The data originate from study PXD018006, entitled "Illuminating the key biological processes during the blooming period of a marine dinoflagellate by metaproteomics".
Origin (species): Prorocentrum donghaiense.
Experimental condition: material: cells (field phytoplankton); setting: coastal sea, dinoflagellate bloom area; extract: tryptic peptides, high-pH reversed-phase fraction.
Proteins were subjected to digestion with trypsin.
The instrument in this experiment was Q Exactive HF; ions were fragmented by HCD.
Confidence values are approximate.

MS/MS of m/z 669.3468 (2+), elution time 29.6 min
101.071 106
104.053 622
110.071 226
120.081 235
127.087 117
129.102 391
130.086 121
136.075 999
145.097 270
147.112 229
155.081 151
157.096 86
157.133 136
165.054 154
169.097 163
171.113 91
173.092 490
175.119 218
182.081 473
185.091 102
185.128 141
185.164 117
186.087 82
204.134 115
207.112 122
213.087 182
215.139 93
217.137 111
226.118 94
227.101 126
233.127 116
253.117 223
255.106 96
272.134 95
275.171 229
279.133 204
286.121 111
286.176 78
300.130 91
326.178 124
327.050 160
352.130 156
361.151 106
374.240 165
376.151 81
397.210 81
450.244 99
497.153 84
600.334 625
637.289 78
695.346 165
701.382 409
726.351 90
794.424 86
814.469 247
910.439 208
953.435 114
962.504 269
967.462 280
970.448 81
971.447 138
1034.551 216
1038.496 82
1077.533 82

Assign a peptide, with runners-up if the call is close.
ATMGYITPEVAGK
Confidence in the match: 90%
Alternatives: none

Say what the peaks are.
Imm-M = 104.053, y1-H2O = 129.102, y1-NH3 = 130.086, Imm-Y = 136.075, a2 = 145.097, y1 = 147.112, b2-H2O = 155.081, internal-VA = 171.113, b2 = 173.092, y2 = 204.134, internal-IT = 215.139, internal-PE = 227.101, y3 = 275.171, b3-H2O = 286.121, internal-MGY = 352.130, b4 = 361.151, y4 = 374.240, internal-PEVA = 397.210, y6 = 600.334, y7 = 701.382, y8 = 814.469, y10 = 1034.551

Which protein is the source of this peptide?
Uncharacterized protein (PCOR1329_LOCUS49096, A0ABN9ULF9, Prorocentrum cordatum), residues 76 to 88 (not unique: other genes encoding it, 16).